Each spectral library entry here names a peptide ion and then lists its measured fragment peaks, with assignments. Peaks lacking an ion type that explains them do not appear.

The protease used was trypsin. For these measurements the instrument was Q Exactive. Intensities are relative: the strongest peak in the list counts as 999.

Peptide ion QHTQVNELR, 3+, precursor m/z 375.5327
101.071; 89 a1+
102.056; 186 imm E
110.072; 360 imm H
112.087; 64 imm R-NH3
158.093; 403 y1-NH3+
175.119; 999 y1+
216.096; 71 int NE-CO
226.083; 43 int NE-H2O
230.113; 59 int TQ
239.111; 52 b4-H2O++
244.093; 184 int NE
249.098; 934 b2-NH3+
271.178; 83 y2-NH3+
288.204; 926 y2+
349.161; 415 b3-H2O+
350.144; 401 b3-NH3+
367.173; 385 b3+
399.235; 169 y3-H2O+
417.244; 292 y3+
477.222; 86 b4-H2O+
478.209; 217 b4-NH3+
495.231; 90 b4+
514.261; 400 y4-NH3+
531.289; 707 y4+
Reliability: almost certain

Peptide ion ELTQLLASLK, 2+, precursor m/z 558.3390
101.071; 149 imm Q
102.055; 128 a1+
129.102; 347 y1-H2O+
130.086; 223 y1-NH3+
141.065; 66 int AS-H2O
147.112; 349 y1+
159.077; 45 int AS
173.129; 51 int SL-CO
185.128; 28 int LA
199.181; 70 int LL-CO
201.124; 33 int SL
212.103; 158 int TQ-H2O
214.155; 22 int QL-CO
215.139; 999 a2+
225.124; 165 b2-H2O+
227.175; 111 int LL
230.114; 420 int TQ
242.148; 23 int QL
242.187; 23 y2-H2O+
243.133; 104 b2+
254.150; 90 int LAS-H2O
260.198; 139 y2+
272.161; 58 int LAS
325.187; 180 int LTQ-H2O
326.169; 184 b3-H2O+
343.197; 251 int LTQ
347.229; 321 y3+
355.234; 37 int QLL
377.743; 29 y7-H2O++
385.243; 53 int LLAS
400.255; 35 y4-H2O+
418.266; 415 y4+
454.229; 43 b4-H2O+
531.350; 369 y5+
644.434; 441 y6+
755.468; 198 y7-NH3+
772.488; 47 y7+
873.535; 172 y8+
Reliability: almost certain

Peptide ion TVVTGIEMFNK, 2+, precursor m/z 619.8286
102.056; 34 imm E
104.053; 11 imm M
120.082; 142 imm F
130.087; 27 y1-NH3+
143.118; 37 int GI-CO
147.113; 58 y1+
159.076; 12 int TG
171.113; 43 int GI
173.129; 999 a2+
183.114; 25 b2-H2O+
201.124; 393 b2+
215.139; 35 int IE-CO
240.134; 41 int VTG-H2O
243.136; 33 int IE
258.145; 19 int VTG
261.091; 31 int EM
261.157; 104 y2+
272.162; 29 int TGI
279.117; 13 int MF
300.155; 45 int GIE
300.190; 19 b3+
401.202; 57 int TGIE
408.226; 86 y3+
431.196; 10 int GIEM
539.266; 72 y4+
650.292; 13 y5-H2O+
668.305; 64 y5+
838.412; 69 y7+
939.461; 108 y8+
1038.517; 62 y9+
Reliability: almost certain

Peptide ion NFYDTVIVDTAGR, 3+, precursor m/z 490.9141
120.081; 999 imm F
136.076; 338 imm Y
158.093; 95 y1-NH3+
175.119; 206 y1+
234.125; 420 a2+
262.118; 86 b2+
279.096; 55 int YD
303.178; 64 y3+
404.225; 635 y4+
425.183; 95 b3+
519.256; 499 y5+
618.320; 362 y6+
722.321; 68 b6-H2O+
731.411; 72 y7+
Reliability: almost certain